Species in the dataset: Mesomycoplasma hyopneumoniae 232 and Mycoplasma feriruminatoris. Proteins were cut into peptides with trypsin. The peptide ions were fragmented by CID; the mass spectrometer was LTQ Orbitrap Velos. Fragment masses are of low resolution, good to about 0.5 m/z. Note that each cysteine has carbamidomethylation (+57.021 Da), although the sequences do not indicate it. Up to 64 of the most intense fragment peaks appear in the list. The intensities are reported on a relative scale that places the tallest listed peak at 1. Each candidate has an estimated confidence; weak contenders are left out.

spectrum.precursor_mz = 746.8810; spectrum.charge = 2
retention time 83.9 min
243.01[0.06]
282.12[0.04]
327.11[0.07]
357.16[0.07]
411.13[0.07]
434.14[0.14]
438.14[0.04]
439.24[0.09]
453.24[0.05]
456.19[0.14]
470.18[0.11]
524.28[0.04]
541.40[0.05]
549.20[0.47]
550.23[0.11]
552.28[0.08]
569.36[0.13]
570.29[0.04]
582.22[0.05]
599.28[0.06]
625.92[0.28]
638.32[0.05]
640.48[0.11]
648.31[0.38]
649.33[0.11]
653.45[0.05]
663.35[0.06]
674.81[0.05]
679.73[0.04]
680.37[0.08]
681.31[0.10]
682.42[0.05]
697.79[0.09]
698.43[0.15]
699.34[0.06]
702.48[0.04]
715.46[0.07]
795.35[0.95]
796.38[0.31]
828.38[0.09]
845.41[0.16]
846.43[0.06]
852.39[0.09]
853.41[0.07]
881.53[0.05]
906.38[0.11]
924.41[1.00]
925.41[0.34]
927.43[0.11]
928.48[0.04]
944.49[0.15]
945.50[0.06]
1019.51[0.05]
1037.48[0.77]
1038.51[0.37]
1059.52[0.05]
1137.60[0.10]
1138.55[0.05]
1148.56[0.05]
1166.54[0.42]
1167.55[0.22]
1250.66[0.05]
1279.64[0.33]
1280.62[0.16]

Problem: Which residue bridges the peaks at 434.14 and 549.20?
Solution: Peak-to-peak difference 115.06; matches aspartate (D), residue mass 115.03.

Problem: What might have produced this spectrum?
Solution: VNLELEFVDTADK, probability 99%

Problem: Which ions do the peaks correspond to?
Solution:
327.11 b3
434.14 y4
438.14 b4-H2O
439.24 b4-NH3
456.19 b4
541.40 a5
549.20 y5
550.23 y5 iso1
552.28 b5-NH3
569.36 b5
570.29 b5 iso1
640.48 y11²⁺
648.31 y6
649.33 y6 iso1
680.37 b6-H2O
681.31 b6-NH3
682.42 b6-NH3 iso1
697.79 y12²⁺
698.43 b6
699.34 b6 iso1
795.35 y7
796.38 y7 iso1
828.38 b7-NH3
845.41 b7
846.43 b7 iso1
906.38 y8-H2O
924.41 y8
925.41 y8 iso1
927.43 b8-NH3
928.48 b8-NH3 iso1
944.49 b8
945.50 b8 iso1
1019.51 y9-H2O
1037.48 y9
1038.51 y9 iso1
1059.52 b9
1148.56 y10-H2O
1166.54 y10
1167.55 y10 iso1
1279.64 y11
1280.62 y11 iso1

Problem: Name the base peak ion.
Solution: m/z 924.41 represents y8, namely the last 8 residues (EFVDTADK), charge 1+.

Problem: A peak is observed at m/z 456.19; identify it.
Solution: Peak m/z 456.19 -> b4: the first 4 residues (VNLE), charge 1+.

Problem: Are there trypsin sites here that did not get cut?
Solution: No missed sites.